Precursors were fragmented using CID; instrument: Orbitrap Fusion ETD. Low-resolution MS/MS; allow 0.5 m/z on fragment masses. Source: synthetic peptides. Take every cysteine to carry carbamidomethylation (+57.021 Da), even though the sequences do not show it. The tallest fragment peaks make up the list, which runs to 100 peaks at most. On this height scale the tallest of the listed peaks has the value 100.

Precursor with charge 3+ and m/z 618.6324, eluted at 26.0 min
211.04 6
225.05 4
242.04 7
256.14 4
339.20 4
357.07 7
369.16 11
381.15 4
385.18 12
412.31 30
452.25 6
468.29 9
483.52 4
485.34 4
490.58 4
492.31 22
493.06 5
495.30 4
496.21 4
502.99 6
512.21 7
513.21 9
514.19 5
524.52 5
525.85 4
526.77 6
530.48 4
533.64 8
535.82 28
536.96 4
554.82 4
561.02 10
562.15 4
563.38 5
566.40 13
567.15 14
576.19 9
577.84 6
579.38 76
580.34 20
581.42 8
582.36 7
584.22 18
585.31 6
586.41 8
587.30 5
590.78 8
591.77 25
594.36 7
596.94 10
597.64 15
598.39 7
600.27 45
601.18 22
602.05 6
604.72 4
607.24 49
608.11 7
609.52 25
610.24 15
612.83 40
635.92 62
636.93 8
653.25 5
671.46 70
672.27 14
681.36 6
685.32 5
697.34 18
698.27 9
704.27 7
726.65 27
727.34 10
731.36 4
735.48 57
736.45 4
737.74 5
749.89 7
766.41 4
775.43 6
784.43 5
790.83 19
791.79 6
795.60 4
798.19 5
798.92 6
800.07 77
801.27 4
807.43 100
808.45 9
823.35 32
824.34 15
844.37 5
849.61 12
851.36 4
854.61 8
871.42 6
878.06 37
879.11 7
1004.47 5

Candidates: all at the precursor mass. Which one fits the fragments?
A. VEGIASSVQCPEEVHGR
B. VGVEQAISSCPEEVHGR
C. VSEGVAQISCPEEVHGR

B, peptide VGVEQAISSCPEEVHGR. For the b and y ions, the match counts are 10 for A, 22 for B and 12 for C.

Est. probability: 0.99
Fragment ions: {"256.14": "b(3)", "369.16": "y(3)", "385.18": "b(4)", "412.31": "y(7)(2+)", "468.29": "y(4)", "492.31": "y(8)(2+)", "496.21": "b(5)-NH3", "513.21": "b(5)", "535.82": "y(9)(2+)", "579.38": "y(10)(2+)", "584.22": "b(6)", "585.31": "b(6)+i", "612.83": "precursor-H2O(3+)", "635.92": "y(11)(2+)", "671.46": "y(12)(2+)", "697.34": "b(7)", "698.27": "b(7)+i", "735.48": "y(13)(2+)", "766.41": "b(8)-H2O", "784.43": "b(8)", "790.83": "y(14)-H2O(2+)", "800.07": "y(14)(2+)", "823.35": "y(7)", "824.34": "y(7)+i", "849.61": "y(15)(2+)", "871.42": "b(9)", "878.06": "y(16)(2+)"}